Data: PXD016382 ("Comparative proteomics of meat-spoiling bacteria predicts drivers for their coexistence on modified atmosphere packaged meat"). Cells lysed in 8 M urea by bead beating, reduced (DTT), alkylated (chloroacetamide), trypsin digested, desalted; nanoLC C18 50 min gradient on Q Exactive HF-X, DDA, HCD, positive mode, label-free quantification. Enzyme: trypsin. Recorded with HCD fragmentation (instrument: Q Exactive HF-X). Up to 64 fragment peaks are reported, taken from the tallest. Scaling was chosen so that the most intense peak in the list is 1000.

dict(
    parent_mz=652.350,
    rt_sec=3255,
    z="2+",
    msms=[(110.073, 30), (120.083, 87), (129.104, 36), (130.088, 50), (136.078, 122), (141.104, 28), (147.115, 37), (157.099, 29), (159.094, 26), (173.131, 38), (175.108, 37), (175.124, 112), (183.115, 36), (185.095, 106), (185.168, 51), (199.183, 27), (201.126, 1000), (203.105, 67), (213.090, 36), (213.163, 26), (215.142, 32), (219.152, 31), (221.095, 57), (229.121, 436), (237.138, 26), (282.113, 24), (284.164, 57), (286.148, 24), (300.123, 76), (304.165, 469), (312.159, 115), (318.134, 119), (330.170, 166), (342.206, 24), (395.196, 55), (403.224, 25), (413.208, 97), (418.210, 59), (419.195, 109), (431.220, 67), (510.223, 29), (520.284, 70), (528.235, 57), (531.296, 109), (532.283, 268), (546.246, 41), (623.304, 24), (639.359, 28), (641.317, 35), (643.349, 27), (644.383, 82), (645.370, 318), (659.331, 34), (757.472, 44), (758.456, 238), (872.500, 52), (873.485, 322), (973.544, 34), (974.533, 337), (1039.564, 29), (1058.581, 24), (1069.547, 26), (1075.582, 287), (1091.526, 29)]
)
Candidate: DLTTDLIIN[+0.9840]ER (0.99)
Elemental formula: C55H94N14O22; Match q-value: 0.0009; Neutral mass: 1302.685 Da
Annotated peaks:
* 175.108 = TT-CO internal
* 175.124 = y1
* 185.095 = TT-H2O internal
* 201.126 = a2
* 203.105 = TT internal
* 215.142 = LT internal
* 229.121 = b2
* 300.123 = TTD-H2O internal
* 304.165 = y2
* 312.159 = b3-H2O
* 318.134 = TTD internal
* 330.170 = b3
* 342.206 = DLI internal
* 403.224 = a4
* 413.208 = b4-H2O
* 419.195 = y3
* 431.220 = b4
* 528.235 = b5-H2O
* 532.283 = y4
* 546.246 = b5
* 641.317 = b6-H2O
* 643.349 = prec-H2O²⁺
* 645.370 = y5
* 659.331 = b6
* 758.456 = y6
* 873.485 = y7
* 974.533 = y8
* 1075.582 = y9